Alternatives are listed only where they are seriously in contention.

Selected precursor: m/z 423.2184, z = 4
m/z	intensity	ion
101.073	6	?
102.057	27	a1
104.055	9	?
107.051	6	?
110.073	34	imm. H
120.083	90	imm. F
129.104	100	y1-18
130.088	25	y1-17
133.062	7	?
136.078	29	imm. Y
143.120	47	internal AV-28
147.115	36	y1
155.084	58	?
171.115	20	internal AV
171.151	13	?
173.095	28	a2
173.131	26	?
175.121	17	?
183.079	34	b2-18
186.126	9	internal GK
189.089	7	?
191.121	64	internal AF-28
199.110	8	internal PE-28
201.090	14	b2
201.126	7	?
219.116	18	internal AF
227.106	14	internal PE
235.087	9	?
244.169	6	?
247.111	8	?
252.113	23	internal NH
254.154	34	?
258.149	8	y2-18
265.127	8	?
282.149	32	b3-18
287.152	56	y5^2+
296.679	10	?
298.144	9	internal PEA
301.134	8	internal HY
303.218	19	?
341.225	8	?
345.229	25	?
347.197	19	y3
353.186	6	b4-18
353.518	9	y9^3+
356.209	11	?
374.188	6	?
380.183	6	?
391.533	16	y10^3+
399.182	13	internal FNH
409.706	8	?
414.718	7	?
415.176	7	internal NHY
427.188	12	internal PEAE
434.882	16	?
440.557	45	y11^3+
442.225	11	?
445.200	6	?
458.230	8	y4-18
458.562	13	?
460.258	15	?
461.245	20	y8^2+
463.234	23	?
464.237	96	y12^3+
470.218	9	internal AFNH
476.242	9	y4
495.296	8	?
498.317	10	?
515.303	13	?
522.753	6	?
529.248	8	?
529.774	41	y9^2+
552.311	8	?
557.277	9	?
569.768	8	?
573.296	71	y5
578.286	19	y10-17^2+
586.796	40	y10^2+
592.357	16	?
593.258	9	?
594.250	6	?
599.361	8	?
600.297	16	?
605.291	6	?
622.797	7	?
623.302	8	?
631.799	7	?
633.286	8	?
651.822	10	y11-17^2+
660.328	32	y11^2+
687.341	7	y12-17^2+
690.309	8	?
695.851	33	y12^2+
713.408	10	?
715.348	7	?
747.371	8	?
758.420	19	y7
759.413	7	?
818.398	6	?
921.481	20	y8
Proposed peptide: EAVAFNHYGKPEAEK
Probability: 0.99
Alternatives: none in contention
Modified residues: none
Molecular formula: C76H112N20O24
Calculated mass: 1688.8158 Da
Precursor mass error: +16.9 ppm
Cleavages seen: 11 of 14
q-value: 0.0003
Order not fixed by the main ion series: E1-A2, G9-K10, A13-E14

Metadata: Sample conditions: material: bacterial cells; medium: meat simulation medium; time: exponential growth phase. The peptides result from digestion with trypsin. Instrument: Q Exactive HF-X (fragmentation by HCD).